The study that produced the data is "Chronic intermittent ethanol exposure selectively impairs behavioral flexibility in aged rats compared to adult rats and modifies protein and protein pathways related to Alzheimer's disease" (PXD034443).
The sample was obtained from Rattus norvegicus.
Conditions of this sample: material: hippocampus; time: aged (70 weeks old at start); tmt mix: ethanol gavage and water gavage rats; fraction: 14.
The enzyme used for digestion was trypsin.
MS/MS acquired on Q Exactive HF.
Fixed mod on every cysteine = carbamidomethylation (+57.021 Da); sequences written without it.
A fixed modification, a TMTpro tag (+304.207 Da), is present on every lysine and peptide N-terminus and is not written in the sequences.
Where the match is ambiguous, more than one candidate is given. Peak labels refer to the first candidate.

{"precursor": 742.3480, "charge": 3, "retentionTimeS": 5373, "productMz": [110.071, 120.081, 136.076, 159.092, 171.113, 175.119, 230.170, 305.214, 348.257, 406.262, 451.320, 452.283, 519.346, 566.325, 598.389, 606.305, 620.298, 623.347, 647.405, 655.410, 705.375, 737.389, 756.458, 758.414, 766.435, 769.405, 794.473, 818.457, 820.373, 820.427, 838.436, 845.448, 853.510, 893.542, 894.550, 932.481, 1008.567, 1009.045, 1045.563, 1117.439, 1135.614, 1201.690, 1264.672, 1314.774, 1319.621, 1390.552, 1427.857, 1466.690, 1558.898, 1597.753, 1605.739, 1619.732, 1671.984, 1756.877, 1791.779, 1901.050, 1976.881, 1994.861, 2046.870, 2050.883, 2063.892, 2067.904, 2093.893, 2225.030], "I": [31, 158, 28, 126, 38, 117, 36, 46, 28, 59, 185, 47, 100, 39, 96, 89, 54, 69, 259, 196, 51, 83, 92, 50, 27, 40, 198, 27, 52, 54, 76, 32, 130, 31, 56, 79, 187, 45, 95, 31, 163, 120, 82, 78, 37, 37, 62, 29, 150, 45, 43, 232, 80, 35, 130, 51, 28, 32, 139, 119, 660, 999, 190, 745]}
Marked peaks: 175.12 (y1 +R), 620.30 (y4 +MQW), 820.37 (y6 +AE), 1619.73 (y12), 1791.78 (y14 +GD), 606.31 (b3 +EGD), 705.38 (b4 +V), 818.46 (b5 +I), 1605.74 (b11), 1117.44 (y8-NH3), 1390.55 (y10-NH3), 406.26 (a1), 2225.03 (parent), 136.08 (Y immonium), 159.09 (W immonium), 305.21 (intact tag)
First choice: EGDVICIYEAEMQWR and a sodium ion in place of a proton (+21.982 Da), position not fixed by the fragments (0.65); else something unlisted (0.35)